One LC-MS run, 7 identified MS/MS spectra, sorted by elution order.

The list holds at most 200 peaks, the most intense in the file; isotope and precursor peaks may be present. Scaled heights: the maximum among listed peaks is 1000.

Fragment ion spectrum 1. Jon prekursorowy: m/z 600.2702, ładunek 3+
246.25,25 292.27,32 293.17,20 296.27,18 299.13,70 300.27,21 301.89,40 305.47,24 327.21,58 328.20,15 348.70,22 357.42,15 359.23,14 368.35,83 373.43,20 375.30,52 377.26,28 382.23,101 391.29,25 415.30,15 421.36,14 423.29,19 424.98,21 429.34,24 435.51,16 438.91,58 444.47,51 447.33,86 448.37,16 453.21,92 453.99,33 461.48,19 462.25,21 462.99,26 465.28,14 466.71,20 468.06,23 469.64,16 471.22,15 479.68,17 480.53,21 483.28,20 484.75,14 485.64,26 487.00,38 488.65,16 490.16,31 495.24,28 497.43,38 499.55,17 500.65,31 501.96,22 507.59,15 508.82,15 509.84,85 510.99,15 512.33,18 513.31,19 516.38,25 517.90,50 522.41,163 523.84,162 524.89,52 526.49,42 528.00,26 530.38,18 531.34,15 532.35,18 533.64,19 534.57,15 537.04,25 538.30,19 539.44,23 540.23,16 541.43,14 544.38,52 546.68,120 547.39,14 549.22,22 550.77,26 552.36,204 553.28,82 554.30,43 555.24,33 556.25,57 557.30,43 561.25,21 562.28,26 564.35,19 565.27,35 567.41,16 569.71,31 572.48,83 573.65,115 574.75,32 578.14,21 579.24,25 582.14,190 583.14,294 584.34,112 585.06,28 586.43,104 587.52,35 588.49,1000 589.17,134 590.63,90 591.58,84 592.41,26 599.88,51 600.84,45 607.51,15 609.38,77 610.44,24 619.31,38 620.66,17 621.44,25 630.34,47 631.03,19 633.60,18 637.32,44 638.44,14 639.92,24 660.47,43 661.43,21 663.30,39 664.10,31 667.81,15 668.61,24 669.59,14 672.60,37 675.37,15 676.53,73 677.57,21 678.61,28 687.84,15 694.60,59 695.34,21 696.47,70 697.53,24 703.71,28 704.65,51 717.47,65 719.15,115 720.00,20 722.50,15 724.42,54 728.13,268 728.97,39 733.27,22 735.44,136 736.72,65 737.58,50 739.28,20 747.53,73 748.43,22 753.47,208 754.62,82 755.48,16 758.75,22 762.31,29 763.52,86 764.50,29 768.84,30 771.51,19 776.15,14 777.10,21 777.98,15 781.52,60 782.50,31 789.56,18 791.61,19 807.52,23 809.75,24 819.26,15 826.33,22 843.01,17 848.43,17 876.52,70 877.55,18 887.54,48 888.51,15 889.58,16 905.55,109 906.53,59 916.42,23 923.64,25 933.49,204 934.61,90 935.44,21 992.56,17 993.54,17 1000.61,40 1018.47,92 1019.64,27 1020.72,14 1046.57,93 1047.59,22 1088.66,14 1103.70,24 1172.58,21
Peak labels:
- y2, 246.25
- y3, 375.30
- y4, 522.41
- y5, 609.38
- y6, 696.47
- y7, 753.47
- y9, 923.64
- b2, 327.21
- b6, 876.52
- b7, 933.49
- b8, 1046.57
- b8++, 523.84
- b9++, 552.36
- y7-H2O, 735.44
- y7-H2O++, 368.35
- y13-H2O++, 728.13
- y5 M+1, 610.44
- y6 M+1, 697.53
- y7 M+1, 754.62
- b6 M+1, 877.55
- b7 M+1, 934.61
- b8 M+1, 1047.59
First choice: YYEQYEGLGSSFEAR - 0.99
Molecular formula: C81H111N19O28 | Error: +2.3 ppm | Cleavages seen: 9 of 14 | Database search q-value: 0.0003

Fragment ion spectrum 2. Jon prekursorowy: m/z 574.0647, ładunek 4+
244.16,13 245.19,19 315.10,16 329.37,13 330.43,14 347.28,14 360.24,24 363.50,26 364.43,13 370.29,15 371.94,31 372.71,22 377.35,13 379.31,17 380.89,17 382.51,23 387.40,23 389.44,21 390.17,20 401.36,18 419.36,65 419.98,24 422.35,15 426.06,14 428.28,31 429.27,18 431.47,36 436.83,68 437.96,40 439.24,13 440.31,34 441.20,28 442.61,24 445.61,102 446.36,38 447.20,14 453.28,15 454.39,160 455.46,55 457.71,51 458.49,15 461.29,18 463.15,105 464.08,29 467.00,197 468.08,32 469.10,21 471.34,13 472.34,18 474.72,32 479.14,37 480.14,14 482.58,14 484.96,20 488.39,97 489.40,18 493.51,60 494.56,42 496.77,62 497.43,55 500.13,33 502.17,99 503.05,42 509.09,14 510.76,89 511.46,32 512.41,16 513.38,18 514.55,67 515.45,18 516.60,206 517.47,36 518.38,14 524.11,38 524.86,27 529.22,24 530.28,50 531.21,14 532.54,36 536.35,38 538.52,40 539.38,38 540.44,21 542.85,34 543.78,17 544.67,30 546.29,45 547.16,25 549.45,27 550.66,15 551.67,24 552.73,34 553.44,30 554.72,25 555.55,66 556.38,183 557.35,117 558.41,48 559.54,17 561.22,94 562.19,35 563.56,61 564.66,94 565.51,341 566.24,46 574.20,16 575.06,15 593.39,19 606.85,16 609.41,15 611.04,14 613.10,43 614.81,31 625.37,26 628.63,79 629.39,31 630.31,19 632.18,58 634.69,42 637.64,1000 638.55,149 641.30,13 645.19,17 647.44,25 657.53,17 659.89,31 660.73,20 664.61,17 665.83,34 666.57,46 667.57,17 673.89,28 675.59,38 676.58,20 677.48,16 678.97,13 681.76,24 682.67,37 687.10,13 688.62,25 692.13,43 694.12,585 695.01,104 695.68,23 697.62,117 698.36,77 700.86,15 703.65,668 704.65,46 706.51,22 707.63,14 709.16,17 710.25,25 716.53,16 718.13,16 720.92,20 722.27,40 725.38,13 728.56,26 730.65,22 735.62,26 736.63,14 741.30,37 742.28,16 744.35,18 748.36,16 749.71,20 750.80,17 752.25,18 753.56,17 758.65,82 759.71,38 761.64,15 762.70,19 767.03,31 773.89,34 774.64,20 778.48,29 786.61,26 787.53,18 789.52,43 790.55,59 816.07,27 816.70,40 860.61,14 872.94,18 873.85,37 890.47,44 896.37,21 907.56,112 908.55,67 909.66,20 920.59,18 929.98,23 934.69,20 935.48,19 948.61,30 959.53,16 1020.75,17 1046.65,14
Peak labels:
- y8++, 467.00
- y9++, 516.60
- y11++, 637.64
- y12++, 694.12
- y12+++, 463.15
- y13++, 758.65
- y18+++, 703.65
- b7, 778.48
- b8, 907.56
- b8++, 454.39
- b9++, 510.76
- y4-NH3, 488.39
- y4-NH3 M+1, 489.40
- b8 M+1, 908.55
First choice: GQLHLNDEIEIVGIKEETKK - 0.99
Molecular formula: C100H169N27O34 | Error: -1.2 ppm | Cleavages seen: 6 of 19 | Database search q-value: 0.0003

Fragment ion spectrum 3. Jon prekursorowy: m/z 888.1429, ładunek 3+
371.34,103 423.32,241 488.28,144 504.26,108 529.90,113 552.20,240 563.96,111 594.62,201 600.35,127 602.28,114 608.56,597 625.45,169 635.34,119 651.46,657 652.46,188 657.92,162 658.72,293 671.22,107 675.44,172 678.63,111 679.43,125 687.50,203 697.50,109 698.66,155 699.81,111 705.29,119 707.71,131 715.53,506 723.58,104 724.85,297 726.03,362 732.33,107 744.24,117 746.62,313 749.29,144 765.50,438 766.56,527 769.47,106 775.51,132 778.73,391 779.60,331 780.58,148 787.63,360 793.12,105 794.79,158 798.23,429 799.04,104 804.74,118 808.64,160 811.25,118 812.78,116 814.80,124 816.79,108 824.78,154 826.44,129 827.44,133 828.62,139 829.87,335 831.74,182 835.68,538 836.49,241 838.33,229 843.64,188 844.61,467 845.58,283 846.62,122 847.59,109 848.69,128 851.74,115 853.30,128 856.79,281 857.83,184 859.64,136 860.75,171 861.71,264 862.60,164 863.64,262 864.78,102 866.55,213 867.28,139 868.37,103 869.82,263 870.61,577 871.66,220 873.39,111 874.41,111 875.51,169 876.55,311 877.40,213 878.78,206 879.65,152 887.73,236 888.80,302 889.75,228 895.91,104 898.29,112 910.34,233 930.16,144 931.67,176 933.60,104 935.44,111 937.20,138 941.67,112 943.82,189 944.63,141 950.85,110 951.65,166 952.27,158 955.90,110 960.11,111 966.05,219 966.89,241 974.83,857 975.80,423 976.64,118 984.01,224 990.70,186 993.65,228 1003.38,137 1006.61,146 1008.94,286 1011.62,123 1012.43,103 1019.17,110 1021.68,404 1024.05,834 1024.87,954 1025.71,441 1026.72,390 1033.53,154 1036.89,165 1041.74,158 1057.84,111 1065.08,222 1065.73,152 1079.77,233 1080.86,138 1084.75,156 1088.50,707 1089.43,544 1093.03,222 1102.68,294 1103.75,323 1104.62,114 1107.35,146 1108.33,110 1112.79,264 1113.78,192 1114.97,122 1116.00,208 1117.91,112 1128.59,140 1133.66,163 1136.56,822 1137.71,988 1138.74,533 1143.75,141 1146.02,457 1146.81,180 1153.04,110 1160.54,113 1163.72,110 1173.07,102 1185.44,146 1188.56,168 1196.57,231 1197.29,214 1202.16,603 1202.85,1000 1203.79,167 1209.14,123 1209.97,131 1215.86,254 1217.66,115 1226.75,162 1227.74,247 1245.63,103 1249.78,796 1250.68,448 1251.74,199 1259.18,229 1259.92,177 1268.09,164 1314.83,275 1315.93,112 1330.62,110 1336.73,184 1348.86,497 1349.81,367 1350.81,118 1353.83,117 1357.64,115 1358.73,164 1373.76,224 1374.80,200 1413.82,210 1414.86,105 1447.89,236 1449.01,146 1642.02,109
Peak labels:
- y5, 651.46
- y8, 1021.68
- y9, 1136.56
- y10, 1249.78
- y11, 1348.86
- y12, 1447.89
- y15++, 866.55
- y16++, 910.34
- y17++, 974.83
- y18++, 1024.05
- y19++, 1088.50
- y19+++, 726.03
- y20++, 1146.02
- y21+++, 798.23
- y22+++, 835.68
- b5, 488.28
- b7, 715.53
- b8, 844.61
- b9, 931.67
- b11, 1102.68
- b12++, 608.56
- b13, 1314.83
- b13++, 657.92
- b14, 1413.82
- b14++, 707.71
- b16, 1642.02
- b19++, 1006.61
- b21++, 1137.71
- b22++, 1202.16
- y3-H2O, 371.34
- b7-H2O, 697.50
- y5 M+1, 652.46
- b8 M+1, 845.58
- y10 M+1, 1250.68
- b13 M+1, 1315.93
- y11 M+1, 1349.81
- b14 M+1, 1414.86
- y12 M+1, 1449.01
First choice: SALTDKVESGNIVVLDELKFDEIK - 0.99
Molecular formula: C118H196N28O41 | Error: -1.7 ppm | Cleavages seen: 17 of 23 | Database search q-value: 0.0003

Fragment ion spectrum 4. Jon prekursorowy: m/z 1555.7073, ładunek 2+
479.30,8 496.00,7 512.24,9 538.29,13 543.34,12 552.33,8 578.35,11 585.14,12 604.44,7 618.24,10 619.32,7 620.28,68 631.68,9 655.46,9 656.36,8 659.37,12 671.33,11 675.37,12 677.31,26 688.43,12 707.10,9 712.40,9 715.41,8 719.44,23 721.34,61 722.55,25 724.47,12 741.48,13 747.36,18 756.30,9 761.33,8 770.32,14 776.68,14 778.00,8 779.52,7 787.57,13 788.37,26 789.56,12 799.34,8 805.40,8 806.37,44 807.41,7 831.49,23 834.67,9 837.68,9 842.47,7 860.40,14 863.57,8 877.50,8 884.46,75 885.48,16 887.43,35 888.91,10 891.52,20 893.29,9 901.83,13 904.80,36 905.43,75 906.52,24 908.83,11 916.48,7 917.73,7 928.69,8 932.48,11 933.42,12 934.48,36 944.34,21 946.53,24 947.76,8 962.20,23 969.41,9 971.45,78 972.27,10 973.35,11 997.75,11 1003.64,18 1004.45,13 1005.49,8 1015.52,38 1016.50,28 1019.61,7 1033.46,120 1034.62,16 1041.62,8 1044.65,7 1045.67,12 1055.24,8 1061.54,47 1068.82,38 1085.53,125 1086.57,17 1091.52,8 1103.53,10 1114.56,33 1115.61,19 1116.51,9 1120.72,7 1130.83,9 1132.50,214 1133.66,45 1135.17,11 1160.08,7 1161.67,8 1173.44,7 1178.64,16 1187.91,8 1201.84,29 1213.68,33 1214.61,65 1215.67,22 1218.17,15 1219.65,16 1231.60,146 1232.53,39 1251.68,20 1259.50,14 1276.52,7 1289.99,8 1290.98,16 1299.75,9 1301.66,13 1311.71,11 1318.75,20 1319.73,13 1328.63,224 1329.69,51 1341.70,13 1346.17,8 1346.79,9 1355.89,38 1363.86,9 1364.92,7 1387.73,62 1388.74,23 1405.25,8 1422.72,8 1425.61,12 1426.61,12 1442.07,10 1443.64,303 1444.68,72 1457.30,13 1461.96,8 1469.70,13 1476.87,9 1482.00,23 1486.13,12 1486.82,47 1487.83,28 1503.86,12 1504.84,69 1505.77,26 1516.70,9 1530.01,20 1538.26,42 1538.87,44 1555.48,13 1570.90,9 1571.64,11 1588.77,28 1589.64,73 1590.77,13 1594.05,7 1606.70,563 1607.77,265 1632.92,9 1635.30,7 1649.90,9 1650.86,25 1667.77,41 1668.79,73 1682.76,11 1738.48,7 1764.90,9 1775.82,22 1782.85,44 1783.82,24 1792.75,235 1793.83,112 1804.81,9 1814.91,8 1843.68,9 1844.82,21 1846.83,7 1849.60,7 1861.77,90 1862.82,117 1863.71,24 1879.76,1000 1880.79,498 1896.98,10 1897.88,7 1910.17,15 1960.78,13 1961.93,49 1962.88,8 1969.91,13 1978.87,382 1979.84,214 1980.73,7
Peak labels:
- y5, 620.28
- y6, 721.34
- y7, 884.46
- y8, 971.45
- y9, 1085.53
- y11, 1328.63
- y12, 1443.64
- y13, 1606.70
- y14, 1792.75
- y15, 1879.76
- y16, 1978.87
- b6, 677.31
- b7, 806.37
- b8, 905.43
- b9, 1033.46
- b10, 1132.50
- b11, 1231.60
- b12, 1318.75
- b13, 1504.84
- b14, 1667.77
- b15, 1782.85
- y13-H2O, 1588.77
- y13-NH3, 1589.64
- y14-NH3, 1775.82
- y15-H2O, 1861.77
- y15-NH3, 1862.82
- y16-NH3, 1961.93
- b7-H2O, 788.37
- b8-H2O, 887.43
- b9-H2O, 1015.52
- b10-H2O, 1114.56
- b11-H2O, 1213.68
- b13-H2O, 1486.82
- b14-NH3, 1650.86
- b7-H2O M+1, 789.56
- b7 M+1, 807.41
- y7 M+1, 885.48
- b8 M+1, 906.52
- y8 M+1, 972.27
- b9 M+1, 1034.62
- y9 M+1, 1086.57
- b10 M+1, 1133.66
- b11 M+1, 1232.53
- b12 M+1, 1319.73
- y11 M+1, 1329.69
- y12 M+1, 1444.68
- b13 M+1, 1505.77
- y13-NH3 M+1, 1590.77
- y13 M+1, 1607.77
- b15 M+1, 1783.82
- y14 M+1, 1793.83
- y15-NH3 M+1, 1863.71
- y15 M+1, 1880.79
- y16-NH3 M+1, 1962.88
- y16 M+1, 1979.84
First choice: VADDLYEVQVVSWYDNENSYTSQMVR - 0.99
Molecular formula: C136H200N34O48S | Error: +0.8 ppm | Cleavages seen: 15 of 25 | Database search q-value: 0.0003

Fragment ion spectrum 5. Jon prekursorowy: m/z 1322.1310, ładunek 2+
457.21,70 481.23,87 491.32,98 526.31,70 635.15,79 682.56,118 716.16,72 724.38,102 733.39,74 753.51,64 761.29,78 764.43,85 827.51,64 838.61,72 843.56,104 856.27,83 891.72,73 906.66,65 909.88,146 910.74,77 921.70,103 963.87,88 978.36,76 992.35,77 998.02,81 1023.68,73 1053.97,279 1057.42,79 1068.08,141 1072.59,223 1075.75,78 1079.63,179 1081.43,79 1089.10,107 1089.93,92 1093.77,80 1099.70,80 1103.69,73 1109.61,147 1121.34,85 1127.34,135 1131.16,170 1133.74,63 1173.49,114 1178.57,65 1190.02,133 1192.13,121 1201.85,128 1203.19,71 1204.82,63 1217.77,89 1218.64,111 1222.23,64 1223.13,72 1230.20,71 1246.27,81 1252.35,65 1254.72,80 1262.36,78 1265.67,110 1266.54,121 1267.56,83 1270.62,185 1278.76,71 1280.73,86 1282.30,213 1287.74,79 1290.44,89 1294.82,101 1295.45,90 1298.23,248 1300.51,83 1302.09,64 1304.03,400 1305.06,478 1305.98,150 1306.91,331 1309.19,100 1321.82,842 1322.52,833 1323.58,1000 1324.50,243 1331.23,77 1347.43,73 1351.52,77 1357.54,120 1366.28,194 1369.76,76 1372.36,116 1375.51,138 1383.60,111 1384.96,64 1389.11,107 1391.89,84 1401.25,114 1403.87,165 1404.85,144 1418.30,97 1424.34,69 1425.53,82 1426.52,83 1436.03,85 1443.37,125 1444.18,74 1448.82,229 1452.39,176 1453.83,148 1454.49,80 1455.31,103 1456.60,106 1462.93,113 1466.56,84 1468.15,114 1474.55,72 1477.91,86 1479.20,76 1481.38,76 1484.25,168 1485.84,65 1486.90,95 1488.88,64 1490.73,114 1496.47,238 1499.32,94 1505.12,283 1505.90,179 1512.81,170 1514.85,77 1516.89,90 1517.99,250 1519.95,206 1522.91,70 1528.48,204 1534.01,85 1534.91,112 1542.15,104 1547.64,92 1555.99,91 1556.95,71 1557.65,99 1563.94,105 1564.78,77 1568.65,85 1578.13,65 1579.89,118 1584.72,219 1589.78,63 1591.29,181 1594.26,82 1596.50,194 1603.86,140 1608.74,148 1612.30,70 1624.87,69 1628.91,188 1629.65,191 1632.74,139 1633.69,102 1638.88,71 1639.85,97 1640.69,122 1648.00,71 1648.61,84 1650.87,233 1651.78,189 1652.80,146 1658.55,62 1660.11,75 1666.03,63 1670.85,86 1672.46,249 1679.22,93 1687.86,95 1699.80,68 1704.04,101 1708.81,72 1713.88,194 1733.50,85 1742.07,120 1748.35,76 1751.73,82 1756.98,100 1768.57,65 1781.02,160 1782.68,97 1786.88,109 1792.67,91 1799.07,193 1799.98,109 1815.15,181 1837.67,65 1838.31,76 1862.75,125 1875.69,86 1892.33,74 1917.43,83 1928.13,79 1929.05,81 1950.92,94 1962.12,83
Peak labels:
- y6, 682.56
- y8, 909.88
- y9, 1072.59
- y10, 1201.85
- y12, 1403.87
- y13, 1505.12
- y15, 1799.07
- y16, 1928.13
- b16, 1962.12
- b7-H2O, 827.51
- y8 M+1, 910.74
- y12 M+1, 1404.85
- y15 M+1, 1799.98
- y16 M+1, 1929.05
First choice: VTTEWVEFFTSDEYNLSSFITK - 0.90
Molecular formula: C123H175N25O40 | Error: +1.8 ppm | Cleavages seen: 8 of 21 | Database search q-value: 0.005

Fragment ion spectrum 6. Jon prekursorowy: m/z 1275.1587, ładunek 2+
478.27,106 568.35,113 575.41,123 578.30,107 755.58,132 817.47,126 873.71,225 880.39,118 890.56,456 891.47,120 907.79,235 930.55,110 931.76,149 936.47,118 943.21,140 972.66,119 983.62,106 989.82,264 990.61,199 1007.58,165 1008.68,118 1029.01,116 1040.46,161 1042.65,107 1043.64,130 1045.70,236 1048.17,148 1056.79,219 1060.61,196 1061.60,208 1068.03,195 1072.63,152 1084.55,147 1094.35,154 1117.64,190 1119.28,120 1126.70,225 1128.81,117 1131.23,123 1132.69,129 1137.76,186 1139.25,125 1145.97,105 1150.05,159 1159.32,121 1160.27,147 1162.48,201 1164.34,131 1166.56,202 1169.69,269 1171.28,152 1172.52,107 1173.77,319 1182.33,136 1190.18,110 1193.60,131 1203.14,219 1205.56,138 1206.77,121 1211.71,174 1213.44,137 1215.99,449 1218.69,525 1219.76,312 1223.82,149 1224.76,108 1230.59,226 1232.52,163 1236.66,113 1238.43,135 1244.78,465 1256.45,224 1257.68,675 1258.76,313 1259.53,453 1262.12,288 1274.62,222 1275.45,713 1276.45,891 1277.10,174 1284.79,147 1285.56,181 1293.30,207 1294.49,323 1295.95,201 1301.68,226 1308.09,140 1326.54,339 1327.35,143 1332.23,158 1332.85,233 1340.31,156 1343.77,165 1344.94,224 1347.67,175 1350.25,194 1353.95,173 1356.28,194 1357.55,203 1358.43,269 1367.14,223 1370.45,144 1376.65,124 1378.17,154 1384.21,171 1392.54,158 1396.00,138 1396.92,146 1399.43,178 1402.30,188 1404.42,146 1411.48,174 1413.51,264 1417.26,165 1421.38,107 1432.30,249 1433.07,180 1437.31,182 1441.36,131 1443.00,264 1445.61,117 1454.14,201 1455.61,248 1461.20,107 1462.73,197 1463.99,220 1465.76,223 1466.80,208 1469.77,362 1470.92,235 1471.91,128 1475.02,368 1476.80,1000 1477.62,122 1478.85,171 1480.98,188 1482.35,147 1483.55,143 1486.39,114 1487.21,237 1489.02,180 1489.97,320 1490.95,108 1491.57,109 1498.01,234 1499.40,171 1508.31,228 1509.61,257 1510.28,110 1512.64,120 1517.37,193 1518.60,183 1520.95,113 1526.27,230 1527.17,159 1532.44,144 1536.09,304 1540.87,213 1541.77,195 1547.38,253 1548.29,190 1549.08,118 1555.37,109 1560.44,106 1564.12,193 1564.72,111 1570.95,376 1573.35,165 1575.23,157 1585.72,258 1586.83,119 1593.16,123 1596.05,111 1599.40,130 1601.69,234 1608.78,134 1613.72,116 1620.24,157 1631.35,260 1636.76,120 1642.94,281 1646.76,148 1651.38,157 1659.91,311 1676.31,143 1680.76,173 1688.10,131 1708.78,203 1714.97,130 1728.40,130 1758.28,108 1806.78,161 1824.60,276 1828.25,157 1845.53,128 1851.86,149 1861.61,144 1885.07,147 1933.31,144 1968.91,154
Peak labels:
- y8, 890.56
- y10, 1060.61
- y11, 1173.77
- y16, 1714.97
- y22++, 1218.69
- b9, 1061.60
- b10, 1132.69
- b13, 1489.97
- b15, 1659.91
- b7-H2O, 817.47
- b8-H2O, 930.55
- b9-H2O or y10-NH3, 1043.64
- y8 M+1, 891.47
- b13 M+1, 1490.95
First choice: LSIYNMLLLADEIAVGMGNENLR - 0.90
Molecular formula: C111H185N29O35S2 | Error: -0.0 ppm | Cleavages seen: 7 of 22 | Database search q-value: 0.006

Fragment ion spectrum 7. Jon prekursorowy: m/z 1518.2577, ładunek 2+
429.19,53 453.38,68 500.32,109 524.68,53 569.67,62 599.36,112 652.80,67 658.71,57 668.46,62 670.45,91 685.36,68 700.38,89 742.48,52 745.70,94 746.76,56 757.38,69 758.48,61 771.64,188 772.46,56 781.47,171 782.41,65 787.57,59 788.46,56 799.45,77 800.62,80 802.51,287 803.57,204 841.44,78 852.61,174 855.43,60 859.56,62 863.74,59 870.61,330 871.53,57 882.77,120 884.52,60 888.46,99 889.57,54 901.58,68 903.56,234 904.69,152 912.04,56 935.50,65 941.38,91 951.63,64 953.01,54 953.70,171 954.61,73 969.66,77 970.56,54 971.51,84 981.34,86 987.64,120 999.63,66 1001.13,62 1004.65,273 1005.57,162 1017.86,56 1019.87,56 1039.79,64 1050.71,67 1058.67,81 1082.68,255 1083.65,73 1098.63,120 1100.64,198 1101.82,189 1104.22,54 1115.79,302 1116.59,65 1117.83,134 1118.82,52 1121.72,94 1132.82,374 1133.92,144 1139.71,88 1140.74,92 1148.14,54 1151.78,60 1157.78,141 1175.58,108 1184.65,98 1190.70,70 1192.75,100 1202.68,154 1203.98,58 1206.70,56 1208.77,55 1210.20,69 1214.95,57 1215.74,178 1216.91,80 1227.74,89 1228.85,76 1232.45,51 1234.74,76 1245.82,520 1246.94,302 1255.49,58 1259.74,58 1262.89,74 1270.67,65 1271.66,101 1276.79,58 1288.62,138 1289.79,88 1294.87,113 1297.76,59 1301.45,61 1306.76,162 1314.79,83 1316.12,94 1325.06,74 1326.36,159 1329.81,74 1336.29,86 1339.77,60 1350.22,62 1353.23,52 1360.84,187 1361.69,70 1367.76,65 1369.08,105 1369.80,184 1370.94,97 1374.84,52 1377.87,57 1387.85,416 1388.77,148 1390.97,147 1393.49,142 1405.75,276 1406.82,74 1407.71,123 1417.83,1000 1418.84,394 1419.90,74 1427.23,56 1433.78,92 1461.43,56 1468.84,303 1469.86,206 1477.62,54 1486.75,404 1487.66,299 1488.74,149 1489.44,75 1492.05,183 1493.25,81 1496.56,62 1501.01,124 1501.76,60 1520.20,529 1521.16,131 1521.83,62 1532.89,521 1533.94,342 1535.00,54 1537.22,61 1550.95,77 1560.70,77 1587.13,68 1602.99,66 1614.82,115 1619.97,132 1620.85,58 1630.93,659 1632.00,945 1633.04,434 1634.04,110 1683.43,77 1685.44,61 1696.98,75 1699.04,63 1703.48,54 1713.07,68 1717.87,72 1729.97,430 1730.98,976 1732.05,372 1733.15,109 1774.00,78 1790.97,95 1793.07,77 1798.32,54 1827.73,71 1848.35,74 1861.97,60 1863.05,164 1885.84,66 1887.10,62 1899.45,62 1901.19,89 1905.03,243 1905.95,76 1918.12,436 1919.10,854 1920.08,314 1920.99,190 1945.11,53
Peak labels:
- y8, 802.51
- y9, 903.56
- y10, 1004.65
- y11, 1132.82
- y12, 1245.82
- y13, 1360.84
- y14, 1417.83
- y16, 1630.93
- y17, 1729.97
- y19, 1918.12
- y29++, 1468.84
- b9, 888.46
- b12, 1175.58
- b13, 1306.76
- b14, 1405.75
- b18, 1790.97
- y10-NH3, 987.64
- y12-H2O, 1227.74
- y17-NH3, 1713.07
- b6-H2O, 599.36
- b7-H2O, 670.45
- b8-H2O, 757.38
- b10-H2O, 971.51
- b11-H2O, 1100.64
- b13-H2O, 1288.62
- b15-H2O, 1486.75
- b9 M+1, 889.57
- y9 M+1, 904.69
- y10 M+1, 1005.57
- y11 M+1, 1133.92
- y12 M+1, 1246.94
- b13-H2O M+1, 1289.79
- y13 M+1, 1361.69
- b14 M+1, 1406.82
- y14 M+1, 1418.84
- b15-H2O M+1, 1487.66
First choice: VATDETASITEGMVVNGDIQTTGSLDLIGK - 0.90
Molecular formula: C127H215N33O50S | Error: -0.3 ppm | Cleavages seen: 13 of 29 | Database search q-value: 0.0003

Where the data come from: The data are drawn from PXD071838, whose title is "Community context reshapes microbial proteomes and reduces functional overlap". Cleavage enzyme: trypsin. Which fragmentation method? CID. Expect fragment mass errors of up to 0.5 m/z.